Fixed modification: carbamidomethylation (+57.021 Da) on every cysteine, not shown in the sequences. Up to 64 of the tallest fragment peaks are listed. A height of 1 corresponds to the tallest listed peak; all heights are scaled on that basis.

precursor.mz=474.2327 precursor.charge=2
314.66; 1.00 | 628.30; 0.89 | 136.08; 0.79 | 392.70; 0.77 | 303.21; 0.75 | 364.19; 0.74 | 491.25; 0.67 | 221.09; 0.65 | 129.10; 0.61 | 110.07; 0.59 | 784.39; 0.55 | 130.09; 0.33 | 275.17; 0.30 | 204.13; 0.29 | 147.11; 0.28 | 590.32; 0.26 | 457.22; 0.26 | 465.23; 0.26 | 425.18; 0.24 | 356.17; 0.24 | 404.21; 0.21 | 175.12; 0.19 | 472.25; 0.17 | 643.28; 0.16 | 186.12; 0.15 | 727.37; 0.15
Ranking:
#1 YGVHSEAGK (secure)
PTMs: none
Precursor mass error: +0.0 ppm
Intensity explained: 78%
Observed mass: 946.451 Da
Residues the ladder does not order: none
Marked peaks: 110.07 = H immonium, 129.10 = y1-H2O, 130.09 = y1-NH3, 136.08 = Y immonium, 147.11 = y1, 186.12 = y2-H2O, 204.13 = y2, 221.09 = b2, 275.17 = y3, 314.66 = y6²⁺, 392.70 = y8²⁺, 404.21 = y4, 425.18 = int HSEA, 457.22 = b4, 465.23 = parent-H2O²⁺, 491.25 = y5, 628.30 = y6, 727.37 = y7, 784.39 = y8

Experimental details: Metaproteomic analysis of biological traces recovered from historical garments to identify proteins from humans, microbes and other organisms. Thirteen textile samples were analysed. Recorded for this sample: material: biological traces on historical clothing; extract: SDS-PAGE single band, trypsin digest. Proteins were subjected to digestion with trypsin. Mass spectrometer used: Orbitrap Astral.